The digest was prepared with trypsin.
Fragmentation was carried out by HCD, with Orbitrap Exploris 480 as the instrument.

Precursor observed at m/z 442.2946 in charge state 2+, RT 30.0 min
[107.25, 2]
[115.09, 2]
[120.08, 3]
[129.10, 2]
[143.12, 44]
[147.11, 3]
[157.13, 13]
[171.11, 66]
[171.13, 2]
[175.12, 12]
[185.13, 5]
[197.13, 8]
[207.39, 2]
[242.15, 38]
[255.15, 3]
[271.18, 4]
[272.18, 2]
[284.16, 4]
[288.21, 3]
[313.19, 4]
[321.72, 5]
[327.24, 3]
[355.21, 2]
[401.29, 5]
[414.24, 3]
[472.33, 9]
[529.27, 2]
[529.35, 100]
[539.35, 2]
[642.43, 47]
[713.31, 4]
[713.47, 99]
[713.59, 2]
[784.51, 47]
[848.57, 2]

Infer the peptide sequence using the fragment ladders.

The neutral mass of the precursor (m/z 442.2946, 2+) is 882.575 Da.

Series: y; read from: C-terminus; start: water plus a proton (19.018):
y1 175.12: +156.10 = R
y2 288.21: +113.09 = L/I
y3 401.29: +113.08 = L/I
y4 472.33: +71.04 = A
y5 529.35: +57.02 = G
y6 642.43: +113.08 = L/I
y7 713.47: +71.04 = A
y8 784.51: +71.04 = A
MH+ exceeds the last y ion by 99.07, corresponding to V

Reading the b ions from the N-terminus, with a proton (1.007) as the start:
b2 171.11: +170.10 = tentatively A + V, or G + L/I, order unknown
b3 242.15: +71.04 = A

Answer: the peptide is VAALGALLR, with calculated mass 882.565 Da. The steps do not tell L from I, so the letters chosen there are not shown by the ladders.

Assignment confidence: confident
Ions assigned: 143.12 a(2), 157.13 int AL-CO, 171.11 b(2), 175.12 y(1), 185.13 int AL, 242.15 b(3), 271.18 y(2)-NH3, 288.21 y(2), 313.19 int AALG, 321.72 y(6)²⁺, 401.29 y(3), 472.33 y(4), 529.35 y(5), 642.43 y(6), 713.47 y(7), 784.51 y(8)